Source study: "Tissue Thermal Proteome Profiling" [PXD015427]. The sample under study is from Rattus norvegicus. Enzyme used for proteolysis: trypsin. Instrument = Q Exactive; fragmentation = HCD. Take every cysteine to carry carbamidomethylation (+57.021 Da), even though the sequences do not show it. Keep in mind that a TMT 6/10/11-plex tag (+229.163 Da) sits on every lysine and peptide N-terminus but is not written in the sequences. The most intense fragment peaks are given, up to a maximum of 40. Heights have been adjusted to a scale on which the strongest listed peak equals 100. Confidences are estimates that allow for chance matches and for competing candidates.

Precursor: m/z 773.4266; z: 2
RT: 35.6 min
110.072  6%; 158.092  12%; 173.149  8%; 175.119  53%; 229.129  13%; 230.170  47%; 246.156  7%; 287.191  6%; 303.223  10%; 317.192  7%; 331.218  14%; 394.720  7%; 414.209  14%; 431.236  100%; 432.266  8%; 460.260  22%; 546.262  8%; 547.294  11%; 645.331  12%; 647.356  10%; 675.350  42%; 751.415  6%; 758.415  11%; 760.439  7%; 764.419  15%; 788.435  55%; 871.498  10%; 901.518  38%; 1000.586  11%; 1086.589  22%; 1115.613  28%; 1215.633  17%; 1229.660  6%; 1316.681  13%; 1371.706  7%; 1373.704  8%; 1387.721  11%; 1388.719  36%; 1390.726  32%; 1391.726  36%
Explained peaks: y1+ (175.119); y2+ (246.156); y3+ (317.192); y4+ (431.236); y5+ (546.262); y6+ (645.331); y7+ (758.415); y8+ (871.498); y10+ (1086.589); y11+ (1215.633); b1+ (331.218); b2+ (460.260); b3+ (547.294); b4+ (675.350); b5+ (788.435); b6+ (901.518); b7+ (1000.586); b8+ (1115.613); b9+ (1229.660); y1-NH3+ (158.092); y2-NH3+ (229.129); y4-NH3+ (414.209); a1+ (303.223); a2+ (432.266); a4+ (647.356); a5+ (760.439); p-H2O++ (764.419); whole tag (230.170)
Candidate peptides: {"TESQLIVDNAAR": "99%"}
PTMs: only the fixed ones
Theoretical neutral mass: 1544.8361 Da
Mass error: +1.6 ppm
Bond coverage: 11 of 11
From protein: DNA helicase B (Helb, D4AAN8)
Residues: 638-649
Order not shown by the fragments: none